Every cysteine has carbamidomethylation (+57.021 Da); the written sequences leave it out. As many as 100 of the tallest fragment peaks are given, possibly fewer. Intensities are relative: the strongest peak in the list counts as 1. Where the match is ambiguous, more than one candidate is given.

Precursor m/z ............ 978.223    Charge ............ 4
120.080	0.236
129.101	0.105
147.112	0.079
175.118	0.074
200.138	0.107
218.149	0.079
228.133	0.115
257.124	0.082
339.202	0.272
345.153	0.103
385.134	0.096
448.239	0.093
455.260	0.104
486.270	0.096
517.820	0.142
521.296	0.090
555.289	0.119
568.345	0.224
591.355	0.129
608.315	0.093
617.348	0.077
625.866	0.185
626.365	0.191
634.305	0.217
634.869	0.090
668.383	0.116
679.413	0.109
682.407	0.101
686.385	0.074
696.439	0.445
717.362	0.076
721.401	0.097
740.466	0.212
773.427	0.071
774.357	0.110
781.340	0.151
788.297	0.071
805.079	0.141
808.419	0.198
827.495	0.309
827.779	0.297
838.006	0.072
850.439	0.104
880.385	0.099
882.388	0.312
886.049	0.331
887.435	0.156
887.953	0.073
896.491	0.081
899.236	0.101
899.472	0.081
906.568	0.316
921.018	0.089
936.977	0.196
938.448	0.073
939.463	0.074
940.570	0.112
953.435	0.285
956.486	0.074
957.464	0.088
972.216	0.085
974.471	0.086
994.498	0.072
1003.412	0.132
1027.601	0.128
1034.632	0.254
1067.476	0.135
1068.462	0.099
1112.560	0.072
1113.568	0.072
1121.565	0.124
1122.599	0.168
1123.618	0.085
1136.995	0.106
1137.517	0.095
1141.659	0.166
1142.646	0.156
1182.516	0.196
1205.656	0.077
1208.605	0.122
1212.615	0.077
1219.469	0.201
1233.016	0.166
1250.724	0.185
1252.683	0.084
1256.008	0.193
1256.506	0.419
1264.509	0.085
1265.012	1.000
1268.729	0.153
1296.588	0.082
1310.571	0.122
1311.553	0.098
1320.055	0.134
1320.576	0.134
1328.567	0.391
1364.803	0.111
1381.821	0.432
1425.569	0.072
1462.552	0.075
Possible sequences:
#1 KLNLNLPLQFSLPN[+0.9840]GDNSTTTNTDQN[+0.9840]NATM[+15.9949]GEETAK [very weak]
#2 KLNLNLPLQFSLPNGDNSTTTNTDQN[+0.9840]NATM[+15.9949]GEETAK selected as M+1 [very weak]
#3 KLNLNLPLQFSLPN[+0.9840]GDNSTTTNTDQ[+0.9840]NNATM[+15.9949]GEETAK [very weak]
#4 KLNLNLPLQFSLPN[+0.9840]GDNSTTTNTDQNN[+0.9840]ATM[+15.9949]GEETAK [very weak]
Precursor neutral mass: 3908.863 Da
Interpreted peaks under the best match: y24++ (1265.01), b6 (696.44), b12 (1381.82), y24-NH3++ (1256.51), b8 (906.57), y8 (882.39), y9 (953.44), b3-NH3 (339.20), b9 (1034.63), Imm-F (120.08), y6 (634.31), y24-H2O++ (1256.01), b11-NH3++ (626.37), b11-H2O++ (625.87), b11-H2O (1250.72), y24-CH4SO++ (1233.02), b11 (1268.73), y7 (781.34), b9++ (517.82), y10 (1067.48), b10++ (591.36), y12 (1310.57), internal LN (228.13), b12-NH3 (1364.80), b6-NH3 (679.41), y2-H2O (200.14), y1-H2O (129.10), internal LNLN (455.26), b12-H2O++ (682.41), internal PN[+0.9840]GD (385.13), internal PLQF (486.27), y4 (448.24), b11++ (634.87), y1 (147.11), y2 (218.15), internal PLQFSL (686.39), y13 (1425.57)

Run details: In terms of species, the sample is from Saccharomyces cerevisiae. The study examines how the AT-hook in the catalytic subunit Snf2 regulates yeast SWI/SNF chromatin remodeling activity. Here, purified yeast SWI/SNF bound to nucleosomes was chemically crosslinked and analysed by crosslinking mass spectrometry to map contacts of the AT-hook with the SnAC and ATPase domains and with histones. The proteins underwent trypsin digestion. Instrument: LTQ Orbitrap Elite; fragmentation: HCD.